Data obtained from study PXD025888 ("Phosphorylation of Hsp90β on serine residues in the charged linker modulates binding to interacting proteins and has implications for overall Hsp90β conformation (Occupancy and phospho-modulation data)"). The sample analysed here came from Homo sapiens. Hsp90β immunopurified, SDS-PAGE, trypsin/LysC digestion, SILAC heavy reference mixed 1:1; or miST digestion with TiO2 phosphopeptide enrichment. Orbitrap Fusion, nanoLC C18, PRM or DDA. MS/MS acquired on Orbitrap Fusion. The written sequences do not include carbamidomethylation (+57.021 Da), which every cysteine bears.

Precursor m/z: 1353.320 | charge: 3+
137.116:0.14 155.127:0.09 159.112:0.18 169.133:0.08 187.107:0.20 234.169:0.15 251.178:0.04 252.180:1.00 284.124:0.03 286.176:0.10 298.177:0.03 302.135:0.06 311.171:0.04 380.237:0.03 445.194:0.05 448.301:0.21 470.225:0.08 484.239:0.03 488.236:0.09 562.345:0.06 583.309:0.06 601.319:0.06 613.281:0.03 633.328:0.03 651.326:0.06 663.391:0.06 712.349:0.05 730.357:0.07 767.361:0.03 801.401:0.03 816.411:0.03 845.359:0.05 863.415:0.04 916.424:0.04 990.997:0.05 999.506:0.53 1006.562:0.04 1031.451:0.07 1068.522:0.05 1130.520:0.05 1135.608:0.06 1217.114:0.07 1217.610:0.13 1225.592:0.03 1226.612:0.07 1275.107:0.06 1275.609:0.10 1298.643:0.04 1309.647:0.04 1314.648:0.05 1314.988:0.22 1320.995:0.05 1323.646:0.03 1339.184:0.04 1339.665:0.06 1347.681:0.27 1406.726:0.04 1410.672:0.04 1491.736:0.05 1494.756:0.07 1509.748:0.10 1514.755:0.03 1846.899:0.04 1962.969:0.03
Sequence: SVVSDLEADDVK[+8.0142]GSVPLSSS[+79.9663]PPATHFPDETEITNPVPK[+8.0142]
Est. probability: 0.70
Runners-up: SVVSDLEADDVK[+8.0142]GSVPLS[+79.9663]SSPPATHFPDETEITNPVPK[+8.0142] 0.15; SVVSDLEADDVK[+8.0142]GSVPLSS[+79.9663]SPPATHFPDETEITNPVPK[+8.0142] 0.10
Too few site-determining ions to place the modification firmly.
Protein: DNA topoisomerase 2-alpha (TOP2A, P11388)
Location: 1374-1411
Precursor neutral mass: 4056.938 Da
Identified fragments for the leading candidate:
137.116: y_1-H2O
155.127: y_1
159.112: a_2
187.107: b_2
234.169: y_2-H2O
252.180: y_2
284.124: internal VSD-H2O
286.176: b_3
298.177: internal PLS
302.135: internal VSD
311.171: internal NPV
380.237: internal VK[+8.0142]GS
445.194: internal SDLE
448.301: y_4
470.225: b_5-H2O
488.236: b_5
562.345: y_5
583.309: b_6-H2O
601.319: b_6
651.326: internal PPATHF
663.391: y_6
712.349: b_7-H2O
730.357: b_7
801.401: b_8
816.411: y_14^2
916.424: b_9
990.997: y_18-NH3^2
999.506: y_18^2
1006.562: y_9
1031.451: b_10
1130.520: b_11
1135.608: y_10
1275.107: y_23^2
1275.609: y_23^2 iso1
1323.646: b_13
1347.681: y_12
1410.672: b_14
1491.736: b_15-H2O
1494.756: y_13
1509.748: b_15
1962.969: b_20-H3PO4